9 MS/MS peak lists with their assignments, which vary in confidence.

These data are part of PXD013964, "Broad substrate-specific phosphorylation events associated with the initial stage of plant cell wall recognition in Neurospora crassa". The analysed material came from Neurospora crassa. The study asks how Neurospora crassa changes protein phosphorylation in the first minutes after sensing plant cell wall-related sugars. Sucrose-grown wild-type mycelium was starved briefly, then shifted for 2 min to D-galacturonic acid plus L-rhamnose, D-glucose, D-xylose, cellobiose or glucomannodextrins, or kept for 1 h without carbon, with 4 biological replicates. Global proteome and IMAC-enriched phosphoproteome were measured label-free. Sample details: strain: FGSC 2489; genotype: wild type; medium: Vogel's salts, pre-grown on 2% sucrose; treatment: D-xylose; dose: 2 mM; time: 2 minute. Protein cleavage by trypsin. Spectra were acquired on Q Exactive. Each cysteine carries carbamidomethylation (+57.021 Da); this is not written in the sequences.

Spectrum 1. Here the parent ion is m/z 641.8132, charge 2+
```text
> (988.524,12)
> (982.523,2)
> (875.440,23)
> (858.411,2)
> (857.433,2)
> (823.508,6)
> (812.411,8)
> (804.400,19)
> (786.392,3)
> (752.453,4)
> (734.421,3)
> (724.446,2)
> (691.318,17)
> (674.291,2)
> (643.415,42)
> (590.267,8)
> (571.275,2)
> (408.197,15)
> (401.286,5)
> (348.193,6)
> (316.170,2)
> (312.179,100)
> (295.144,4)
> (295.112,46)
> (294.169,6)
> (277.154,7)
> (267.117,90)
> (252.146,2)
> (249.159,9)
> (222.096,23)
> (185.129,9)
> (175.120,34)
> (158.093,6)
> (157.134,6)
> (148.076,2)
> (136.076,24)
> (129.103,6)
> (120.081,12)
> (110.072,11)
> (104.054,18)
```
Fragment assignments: y1+ +R 175.120, y2+ +H 312.179, y4+ +YD 590.267, y5+ +T 691.318, y6+ +L 804.400, y7+ +A 875.440, y8+ +L 988.524, b2+ +MY 295.112, b3+ +L 408.197, y1-NH3+ 158.093, y2-H2O+ 294.169, y5-NH3+ 674.291, y6-H2O+ 786.392, y7-H2O+ 857.433, y7-NH3+ 858.411, a2+ 267.117, internal-LA-CO 157.134, internal-LA 185.129, internal-YL-CO 249.159, internal-YL 277.154, internal-YLA 348.193, Imm-M 104.054, Imm-H 110.072, Imm-Y 136.076
Peptide call: MYLALTYDHR, 99%
Modified residues: none
Elemental formula: C58H87N15O16S

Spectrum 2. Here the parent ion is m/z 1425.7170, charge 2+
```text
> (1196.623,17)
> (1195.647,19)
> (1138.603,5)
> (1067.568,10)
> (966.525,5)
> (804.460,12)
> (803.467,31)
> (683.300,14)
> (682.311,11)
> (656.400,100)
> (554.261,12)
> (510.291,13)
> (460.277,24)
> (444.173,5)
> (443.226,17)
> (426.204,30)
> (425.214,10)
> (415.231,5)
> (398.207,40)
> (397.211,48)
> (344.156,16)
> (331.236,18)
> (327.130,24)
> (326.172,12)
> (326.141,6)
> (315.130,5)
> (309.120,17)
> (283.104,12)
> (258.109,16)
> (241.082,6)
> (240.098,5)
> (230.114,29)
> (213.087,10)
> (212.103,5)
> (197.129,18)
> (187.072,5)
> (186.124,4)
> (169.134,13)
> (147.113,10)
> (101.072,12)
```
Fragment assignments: y1+ +K 147.113, y3+ +AI 331.236, y4+ +E 460.277, y6+ +PV 656.400, y7+ +F 803.467, y8+ +Y 966.525, y9+ +T 1067.568, y10+ +A 1138.603, y11+ +G 1195.647, b2+ +QT 230.114, b3+ +N 344.156, b4+ +V 443.226, b2-H2O+ 212.103, b2-NH3+ 213.087, b3-H2O+ 326.141, b3-NH3+ 327.130, b4-H2O+ 425.214, b4-NH3+ 426.204, b5-NH3+ 554.261, b6-H2O+ 682.311, b6-NH3+ 683.300, a1+ 101.072, a4+ 415.231, internal-PV-CO 169.134, internal-EG 187.072, internal-PV 197.129, internal-QE-H2O 240.098, internal-QE 258.109, internal-QEG 315.130, internal-PVE 326.172, internal-PVEA 397.211, internal-QEGE 444.173, internal-PVEAI 510.291
Peptide call: QTNVQEGEAGGITQQIGATYFPVEAIK isolated at M+1, 80% / QTNVQEGEAGGITQ[Deamidated]QIGATYFPVEAIK, 5%

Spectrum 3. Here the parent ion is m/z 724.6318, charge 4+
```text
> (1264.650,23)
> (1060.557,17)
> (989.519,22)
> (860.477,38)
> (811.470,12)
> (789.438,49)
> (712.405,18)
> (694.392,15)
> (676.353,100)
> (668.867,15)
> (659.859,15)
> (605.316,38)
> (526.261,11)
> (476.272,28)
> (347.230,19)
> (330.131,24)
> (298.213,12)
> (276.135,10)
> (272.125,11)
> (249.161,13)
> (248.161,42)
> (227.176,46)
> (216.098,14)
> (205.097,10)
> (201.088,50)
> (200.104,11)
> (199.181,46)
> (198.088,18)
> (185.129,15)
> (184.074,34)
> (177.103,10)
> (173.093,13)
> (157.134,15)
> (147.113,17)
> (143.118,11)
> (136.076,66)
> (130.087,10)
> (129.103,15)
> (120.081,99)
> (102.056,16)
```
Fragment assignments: y1+ +K 147.113, y2+ +T 248.161, y3+ +V 347.230, y4+ +E 476.272, y5+ +E 605.316, y6+ +A 676.353, y7+ +I 789.438, y8+ +A 860.477, y9+ +E 989.519, y10+ +A 1060.557, y12+ +GF 1264.650, b2+ +LL 227.176, b3+ +A 298.213, b8+ 712.405, b9+ +V 811.470, y1-H2O+ 129.103, y1-NH3+ 130.087, b8-H2O+ 694.392, a2+ 199.181, internal-LA-CO 157.134, internal-TA 173.093, internal-GF-CO 177.103, internal-LA 185.129, internal-NT-H2O 198.088, internal-AQ 200.104, internal-AE 201.088, internal-GF 205.097, internal-NT 216.098, internal-AEA 272.125, internal-GFA 276.135, internal-AEE 330.131, Imm-E 102.056, Imm-F 120.081, Imm-Y 136.076
Peptide call: LLAQGGTAVGTGINTYIGFAEAIAEEVTK isolated at M+1, 65% / LLAQGGTAVGTGIN[Deamidated]TYIGFAEAIAEEVTK, 35%

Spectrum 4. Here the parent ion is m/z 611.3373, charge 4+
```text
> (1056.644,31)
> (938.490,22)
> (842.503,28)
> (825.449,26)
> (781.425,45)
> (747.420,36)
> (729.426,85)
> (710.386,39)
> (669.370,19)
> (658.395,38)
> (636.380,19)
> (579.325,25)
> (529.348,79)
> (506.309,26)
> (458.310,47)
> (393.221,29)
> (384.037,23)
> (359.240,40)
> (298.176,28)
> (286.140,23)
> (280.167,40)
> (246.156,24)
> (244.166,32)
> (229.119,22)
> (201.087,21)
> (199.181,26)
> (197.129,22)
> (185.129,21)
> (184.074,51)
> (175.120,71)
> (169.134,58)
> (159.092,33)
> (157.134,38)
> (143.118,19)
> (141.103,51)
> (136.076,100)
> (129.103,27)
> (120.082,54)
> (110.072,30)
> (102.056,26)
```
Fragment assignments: y1+ +R 175.120, y2+ +A 246.156, y3+ +L 359.240, y4+ +V 458.310, y5+ +A 529.348, y6+ +E 658.395, y7+ +A 729.426, y8+ +I 842.503, y10+ +TL 1056.644, internal-PVT-H2O 280.167, internal-DLG 286.140, internal-PVT 298.176, Imm-E 102.056, Imm-W 159.092
Peptide call: WTAVNALDLGM[Oxidation]PVTLIAEAVLAR isolated at M+2, 75% / WTAVN[Deamidated]ALDLGM[Oxidation]PVTLIAEAVLAR isolated at M+1, 10%

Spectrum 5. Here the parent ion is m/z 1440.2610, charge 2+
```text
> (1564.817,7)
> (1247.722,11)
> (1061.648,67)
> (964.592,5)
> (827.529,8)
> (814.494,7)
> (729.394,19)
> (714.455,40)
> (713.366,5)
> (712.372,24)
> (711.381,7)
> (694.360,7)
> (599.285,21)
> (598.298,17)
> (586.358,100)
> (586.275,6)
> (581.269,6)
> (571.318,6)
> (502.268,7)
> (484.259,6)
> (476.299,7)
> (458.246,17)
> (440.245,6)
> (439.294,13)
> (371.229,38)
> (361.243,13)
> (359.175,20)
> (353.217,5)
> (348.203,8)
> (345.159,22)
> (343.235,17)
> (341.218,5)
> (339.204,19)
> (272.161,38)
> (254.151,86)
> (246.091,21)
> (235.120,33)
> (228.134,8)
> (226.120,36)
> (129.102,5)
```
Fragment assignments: y3+ +ITK 361.243, y5+ +PQ 586.358, y6+ +K 714.455, y7+ +I 827.529, y8+ +H 964.592, y9+ +P 1061.648, y10+ +W 1247.722, y13+ +SET 1564.817, b3+ +GTI 272.161, b4+ +V 371.229, b5+ +M 502.268, b7+ +NL 729.394, y1-H2O+ 129.102, y3-H2O+ 343.235, b3-H2O+ 254.151, b4-H2O+ 353.217, b5-H2O+ 484.259, b6-H2O+ 598.298, b6-NH3+ 599.285, b7-H2O+ 711.381, b7-NH3+ 712.372, internal-PQ 226.120, internal-NL 228.134, internal-PH 235.120, internal-MN 246.091, internal-PQI 339.204, internal-NLL 341.218, internal-VMN 345.159, internal-PHI 348.203, internal-MNL 359.175, internal-PHIK 476.299
Peptide call: GTIVMNLLSDAAQSETWPHIKPQITK isolated at M+1, 85%
Modified residues: none
Elemental formula: C128H208N34O39S

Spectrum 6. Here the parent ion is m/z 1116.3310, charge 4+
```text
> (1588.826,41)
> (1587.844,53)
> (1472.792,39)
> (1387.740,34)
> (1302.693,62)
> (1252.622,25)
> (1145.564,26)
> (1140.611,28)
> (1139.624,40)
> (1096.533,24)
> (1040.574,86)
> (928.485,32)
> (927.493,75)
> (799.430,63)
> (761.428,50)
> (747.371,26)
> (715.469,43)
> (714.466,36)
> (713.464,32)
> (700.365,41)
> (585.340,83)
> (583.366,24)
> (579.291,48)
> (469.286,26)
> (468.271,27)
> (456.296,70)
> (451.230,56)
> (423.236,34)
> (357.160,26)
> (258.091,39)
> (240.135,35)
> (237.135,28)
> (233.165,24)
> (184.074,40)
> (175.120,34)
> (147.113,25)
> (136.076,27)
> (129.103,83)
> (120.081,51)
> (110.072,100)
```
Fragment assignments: y1+ +R 175.120, y4+ +PAL 456.296, y5+ +E 585.340, y6+ +D 700.365, y7+ +V 799.430, y8+ +Q 927.493, y9+ +I 1040.574, y10+ +V 1139.624, y11+ +Y 1302.693, y13+ +GI 1472.792, y14+ +N[Deamidated] 1587.844, b4+ 451.230, b5+ +Q 579.291, b13++ 747.371, b20++ 1145.564, b22++ +VD 1252.622, a4+ 423.236, internal-VH 237.135, Imm-H 110.072, Imm-Y 136.076
Peptide call: VDVHQSVQCQQLALALRDEVVDLEKN[Deamidated]GIYVIQVDEPALR isolated at M+1, 85%
Modified residues: deamidation on N26
Elemental formula: C194H318N54O64S

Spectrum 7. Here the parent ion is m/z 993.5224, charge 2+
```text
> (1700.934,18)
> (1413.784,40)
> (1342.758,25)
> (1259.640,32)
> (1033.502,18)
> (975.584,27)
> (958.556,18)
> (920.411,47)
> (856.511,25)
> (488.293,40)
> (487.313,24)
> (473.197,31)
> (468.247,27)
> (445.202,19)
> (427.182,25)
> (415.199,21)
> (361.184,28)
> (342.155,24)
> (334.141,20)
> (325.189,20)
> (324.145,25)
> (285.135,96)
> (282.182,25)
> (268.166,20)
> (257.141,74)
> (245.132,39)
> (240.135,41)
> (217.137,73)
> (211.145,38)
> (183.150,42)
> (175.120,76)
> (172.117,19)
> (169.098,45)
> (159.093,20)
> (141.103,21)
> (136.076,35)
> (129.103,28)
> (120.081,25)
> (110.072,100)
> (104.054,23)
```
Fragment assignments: y1+ +R 175.120, y7+ 856.511, y13+ 1342.758, y14+ +A 1413.784, y17+ +GMV 1700.934, b2+ +HF 285.135, b3+ +G 342.155, b4+ +M 473.197, b3-H2O+ 324.145, a2+ 257.141, a4+ 445.202, internal-ML-CO 217.137, internal-ML 245.132, Imm-M 104.054, Imm-H 110.072, Imm-F 120.081
Peptide call: HFGMVAGGTGITPMLQVIR isolated at M+1, 90%
Modified residues: none
Elemental formula: C88H145N25O23S2

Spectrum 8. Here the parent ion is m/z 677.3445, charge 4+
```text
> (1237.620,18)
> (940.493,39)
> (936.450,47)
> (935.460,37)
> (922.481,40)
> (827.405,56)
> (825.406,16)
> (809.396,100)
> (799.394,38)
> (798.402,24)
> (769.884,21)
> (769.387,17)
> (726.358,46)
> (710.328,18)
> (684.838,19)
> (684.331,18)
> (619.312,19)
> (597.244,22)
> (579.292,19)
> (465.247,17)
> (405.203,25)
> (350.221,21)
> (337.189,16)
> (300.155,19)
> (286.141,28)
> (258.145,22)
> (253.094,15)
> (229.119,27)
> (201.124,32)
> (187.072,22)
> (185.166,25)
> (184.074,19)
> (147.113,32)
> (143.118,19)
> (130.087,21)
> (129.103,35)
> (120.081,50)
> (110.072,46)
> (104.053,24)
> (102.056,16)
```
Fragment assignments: y1+ +K 147.113, y7+ 799.394, y8+ +H 936.450, y11+ +TTV 1237.620, y11++ 619.312, y12++ +M 684.838, y14++ +GL 769.884, b3+ +VIH 350.221, b4+ +D 465.247, b5+ +N 579.292, b6+ +F 726.358, b7+ +T 827.405, b8+ +I 940.493, y1-H2O+ 129.103, y1-NH3+ 130.087, y2-H2O+ 258.145, y15-H2O++ 825.406, b7-H2O+ 809.396, b7-H2O++ 405.203, b8-H2O+ 922.481, a2+ 185.166, internal-EG 187.072, internal-TV 201.124, internal-VE 229.119, internal-HD 253.094, internal-VEG 286.141, internal-EGL 300.155, Imm-E 102.056, Imm-M 104.053, Imm-H 110.072, Imm-F 120.081
Peptide call: VIHDNFTIVEGLMTTVHSYTATQ[Deamidated]K, 80% / VIHDNFTIVEGLMTTVHSYTATQK isolated at M+1, 5%

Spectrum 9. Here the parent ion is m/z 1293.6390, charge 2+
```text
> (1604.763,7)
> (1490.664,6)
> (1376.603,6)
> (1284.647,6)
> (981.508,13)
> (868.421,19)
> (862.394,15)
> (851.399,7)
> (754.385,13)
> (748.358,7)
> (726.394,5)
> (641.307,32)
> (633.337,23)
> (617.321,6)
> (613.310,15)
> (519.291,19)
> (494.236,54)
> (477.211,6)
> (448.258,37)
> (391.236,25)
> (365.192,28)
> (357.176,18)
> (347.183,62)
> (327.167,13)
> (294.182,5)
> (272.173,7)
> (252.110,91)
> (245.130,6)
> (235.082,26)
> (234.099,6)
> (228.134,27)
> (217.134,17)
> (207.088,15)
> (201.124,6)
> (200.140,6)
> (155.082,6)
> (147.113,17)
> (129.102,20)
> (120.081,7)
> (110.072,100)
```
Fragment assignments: y1+ +K 147.113, y2+ +F 294.182, y3+ +P 391.236, y4+ +G 448.258, y5+ +A 519.291, y6+ +N 633.337, y7+ +D 748.358, y8+ +N 862.394, y15+ 1604.763, b2+ +HN 252.110, b3+ +L 365.192, b4+ +E 494.236, b5+ +F 641.307, b6+ +I 754.385, b7+ +N 868.421, b8+ +I 981.508, y1-H2O+ 129.102, b2-H2O+ 234.099, b2-NH3+ 235.082, b3-H2O+ 347.183, b4-NH3+ 477.211, b7-NH3+ 851.399, a5+ 613.310, a6+ 726.394, prec-NH3++ 1284.647, internal-GP 155.082, internal-NL-CO 200.140, internal-PF-CO 217.134, internal-NL 228.134, internal-PF 245.130, internal-NLE 357.176, Imm-H 110.072, Imm-F 120.081
Peptide call: HNLEFINILNEN[Deamidated]GTLNDNAGPFK isolated at M+1, 55% / HNLEFINILN[Deamidated]ENGTLNDNAGPFK isolated at M+1, 20% / HNLEFINILNENGTLNDNAGPFK isolated at M+2, 10%